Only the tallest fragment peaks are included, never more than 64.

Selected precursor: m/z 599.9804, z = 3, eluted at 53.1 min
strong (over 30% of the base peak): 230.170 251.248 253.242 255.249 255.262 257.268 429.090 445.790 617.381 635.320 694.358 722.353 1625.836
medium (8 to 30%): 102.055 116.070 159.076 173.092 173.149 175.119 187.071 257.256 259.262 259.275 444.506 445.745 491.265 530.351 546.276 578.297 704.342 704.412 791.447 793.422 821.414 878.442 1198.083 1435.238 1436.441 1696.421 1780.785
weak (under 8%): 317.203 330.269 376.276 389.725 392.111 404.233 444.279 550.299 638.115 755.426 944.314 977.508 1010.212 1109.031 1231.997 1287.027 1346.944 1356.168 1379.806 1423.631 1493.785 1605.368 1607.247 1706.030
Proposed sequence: (tmt)-SSSSGSVGESSSK(tmt)GP
Estimated probability: 99%
Could also be: none in contention
Formula: C67[13C]8H126N18[15N]2O30
Calculated monoisotopic mass: 1796.9158 Da
Share of listed intensity explained: 46%
From protein: Keratin, type I cytoskeletal 10 (KRT10, P13645)
Protein positions: 568-582
Species: Homo sapiens
Measured neutral mass: 1796.919 Da
Cleavage: one end was not made by the enzyme
Peak labels: 722.353 is b6 | 230.170 is whole tag | 1625.836 is b13 | 635.320 is b5 | 617.381 is y4 | 694.358 is a6 | 704.342 is b6-H2O | 173.092 is y2 | 878.442 is b8 | 530.351 is y3 | 791.447 is y6 | 704.412 is y5 | 821.414 is b7 | 116.070 is y1 | 793.422 is a7 | 578.297 is b4 | 102.055 is E immonium | 491.265 is b3 | 404.233 is b2 | 317.203 is b1 | 977.508 is y8 | 550.299 is a4

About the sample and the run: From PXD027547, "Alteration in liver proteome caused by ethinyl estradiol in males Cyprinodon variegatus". Species sampled: Cyprinodon variegatus. Sample details: run type: fraction series; material: liver; sex: male; TMT mix: 5 ethinyl estradiol 100 ng/L pools and 5 solvent control (DMSO) pools; time: 7 days exposure. Digestion protease: trypsin. Instrument for these spectra: LTQ Orbitrap Elite.